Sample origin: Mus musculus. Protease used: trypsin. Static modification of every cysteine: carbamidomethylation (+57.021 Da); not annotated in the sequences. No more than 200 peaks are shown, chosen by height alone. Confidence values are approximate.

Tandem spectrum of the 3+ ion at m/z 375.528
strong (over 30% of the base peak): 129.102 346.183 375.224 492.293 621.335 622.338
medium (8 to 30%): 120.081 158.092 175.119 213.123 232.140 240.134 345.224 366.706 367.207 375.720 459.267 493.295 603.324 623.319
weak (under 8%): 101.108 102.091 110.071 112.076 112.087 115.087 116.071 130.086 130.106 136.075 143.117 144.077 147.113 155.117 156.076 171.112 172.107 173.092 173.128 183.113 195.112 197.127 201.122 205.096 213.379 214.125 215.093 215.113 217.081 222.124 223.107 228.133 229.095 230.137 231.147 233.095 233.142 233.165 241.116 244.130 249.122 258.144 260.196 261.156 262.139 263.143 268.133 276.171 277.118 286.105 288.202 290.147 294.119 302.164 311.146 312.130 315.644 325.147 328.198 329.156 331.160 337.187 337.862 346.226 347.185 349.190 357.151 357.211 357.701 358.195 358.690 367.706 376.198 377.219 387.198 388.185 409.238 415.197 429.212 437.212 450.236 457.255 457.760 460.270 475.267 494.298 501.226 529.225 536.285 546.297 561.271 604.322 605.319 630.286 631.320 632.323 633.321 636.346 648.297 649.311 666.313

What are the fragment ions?
346.183 y3
175.119 y1
232.140 y2
120.081 imm(F)
459.267 y4
158.092 y1-NH3
215.113 y2-NH3
329.156 y3-NH3
347.185 y3 M+1
101.108 imm(K)
666.313 b6
276.171 b2
112.087 imm(R-NH3)
546.297 y5
648.297 b6-H2O
460.270 y4 M+1
561.271 b5-H2O
325.147 b6-NH3++
233.142 y2 M+1
377.219 b3
230.137 y4++

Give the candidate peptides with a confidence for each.
1. FKTDSSLNGR: 98%

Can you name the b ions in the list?
b2, b3 and b6.

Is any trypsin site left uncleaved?
Missed cleavage count: 1; located after K2.